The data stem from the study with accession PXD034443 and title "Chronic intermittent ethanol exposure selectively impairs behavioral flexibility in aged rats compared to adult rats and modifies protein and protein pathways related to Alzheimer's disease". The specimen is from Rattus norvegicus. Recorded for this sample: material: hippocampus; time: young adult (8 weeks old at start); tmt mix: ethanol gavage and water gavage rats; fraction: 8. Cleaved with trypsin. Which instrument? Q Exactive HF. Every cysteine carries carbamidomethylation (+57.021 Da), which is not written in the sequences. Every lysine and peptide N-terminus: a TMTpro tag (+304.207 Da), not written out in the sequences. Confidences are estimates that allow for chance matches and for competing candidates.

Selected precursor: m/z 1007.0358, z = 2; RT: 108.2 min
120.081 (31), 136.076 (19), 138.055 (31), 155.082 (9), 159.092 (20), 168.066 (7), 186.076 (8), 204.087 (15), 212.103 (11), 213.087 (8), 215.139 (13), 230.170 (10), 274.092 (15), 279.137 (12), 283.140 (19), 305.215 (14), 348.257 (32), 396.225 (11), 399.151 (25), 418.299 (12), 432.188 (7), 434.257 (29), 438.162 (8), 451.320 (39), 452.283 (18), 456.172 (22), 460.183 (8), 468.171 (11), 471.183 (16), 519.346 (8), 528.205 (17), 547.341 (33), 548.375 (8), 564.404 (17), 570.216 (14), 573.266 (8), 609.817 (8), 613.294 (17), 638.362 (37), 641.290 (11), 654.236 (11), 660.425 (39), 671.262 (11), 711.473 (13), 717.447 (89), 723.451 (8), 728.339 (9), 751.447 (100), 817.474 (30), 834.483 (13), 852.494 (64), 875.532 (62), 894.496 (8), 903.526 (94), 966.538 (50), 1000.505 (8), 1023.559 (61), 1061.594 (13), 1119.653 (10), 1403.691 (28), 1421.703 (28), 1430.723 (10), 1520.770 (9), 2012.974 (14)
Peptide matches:
1. FWITNGPDADVLVVY, 0.99
Mods: only the fixed ones | Calculated mass: 2012.0580 Da | Intensity explained: 37% | Bonds covered: 8 of 14 | Protein: Isovaleryl-CoA dehydrogenase, mitochondrial (Ivd, P12007) | Residues: 195-209 | Protein's organism: Rattus norvegicus | Neutral mass: 2012.057 Da
Matched peaks:
b3: 751.447
b4: 852.494
b6: 1023.559
b5: 966.538
b2: 638.362
F immonium: 120.081
b10: 1421.703
b10-H2O: 1403.691
int. PDAD: 399.151
W immonium: 159.092
Y immonium: 136.076
b1: 452.283
whole tag: 305.215
b4-H2O: 834.483
b11: 1520.770
a3: 723.451